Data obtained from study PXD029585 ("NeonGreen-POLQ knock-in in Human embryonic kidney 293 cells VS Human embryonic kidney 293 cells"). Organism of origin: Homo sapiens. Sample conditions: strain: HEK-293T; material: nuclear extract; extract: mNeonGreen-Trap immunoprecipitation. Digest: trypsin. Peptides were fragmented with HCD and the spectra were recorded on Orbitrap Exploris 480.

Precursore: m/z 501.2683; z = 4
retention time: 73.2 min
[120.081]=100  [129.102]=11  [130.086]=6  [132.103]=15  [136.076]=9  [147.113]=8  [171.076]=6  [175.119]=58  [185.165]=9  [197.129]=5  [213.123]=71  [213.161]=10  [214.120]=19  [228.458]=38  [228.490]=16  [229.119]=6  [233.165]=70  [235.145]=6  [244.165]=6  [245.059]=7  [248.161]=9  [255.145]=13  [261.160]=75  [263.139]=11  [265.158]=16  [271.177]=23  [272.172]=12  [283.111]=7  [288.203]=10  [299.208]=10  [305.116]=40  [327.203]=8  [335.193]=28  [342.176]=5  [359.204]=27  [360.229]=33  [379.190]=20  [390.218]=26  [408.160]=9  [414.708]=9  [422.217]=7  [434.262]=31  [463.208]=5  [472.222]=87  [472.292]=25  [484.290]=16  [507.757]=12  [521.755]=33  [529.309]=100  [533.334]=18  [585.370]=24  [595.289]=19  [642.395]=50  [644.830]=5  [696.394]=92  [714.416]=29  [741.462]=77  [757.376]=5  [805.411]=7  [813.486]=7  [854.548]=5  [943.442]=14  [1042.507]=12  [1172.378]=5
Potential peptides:
  HSHGPLQADVFVELLSPR	0.99
Intensity explained: 38%
Cleavages seen: 11 of 17
Protein: Bromodomain adjacent to zinc finger domain protein 1A (BAZ1A, Q9NRL2)
Location: 1338-1355
Organism: Homo sapiens
Measured neutral mass: 2001.044 Da
Residues whose order the peaks leave open: H1-Q7
What each peak is:
[120.081]=100[imm(F)]  [129.102]=11[?]  [130.086]=6[?]  [132.103]=15[?]  [136.076]=9[?]  [147.113]=8[?]  [171.076]=6[?]  [175.119]=58[y1+]  [185.165]=9[?]  [197.129]=5[?]  [213.123]=71[?]  [213.161]=10[?]  [214.120]=19[?]  [228.458]=38[?]  [228.490]=16[?]  [229.119]=6[?]  [233.165]=70[?]  [235.145]=6[?]  [244.165]=6[?]  [245.059]=7[?]  [248.161]=9[?]  [255.145]=13[y2-NH3+]  [261.160]=75[?]  [263.139]=11[?]  [265.158]=16[?]  [271.177]=23[?]  [272.172]=12[y2+]  [283.111]=7[?]  [288.203]=10[?]  [299.208]=10[?]  [305.116]=40[?]  [327.203]=8[?]  [335.193]=28[?]  [342.176]=5[y3-NH3+]  [359.204]=27[y3+]  [360.229]=33[?]  [379.190]=20[b7++]  [390.218]=26[?]  [408.160]=9[?]  [414.708]=9[b8++]  [422.217]=7[?]  [434.262]=31[?]  [463.208]=5[?]  [472.222]=87[b9++]  [472.292]=25[y4+]  [484.290]=16[?]  [507.757]=12[?]  [521.755]=33[b10++]  [529.309]=100[?]  [533.334]=18[?]  [585.370]=24[y5+]  [595.289]=19[b11++]  [642.395]=50[?]  [644.830]=5[b12++]  [696.394]=92[y6-H2O+]  [714.416]=29[y6+]  [741.462]=77[?]  [757.376]=5[b7+]  [805.411]=7[?]  [813.486]=7[y7+]  [854.548]=5[?]  [943.442]=14[b9+]  [1042.507]=12[b10+]  [1172.378]=5[?]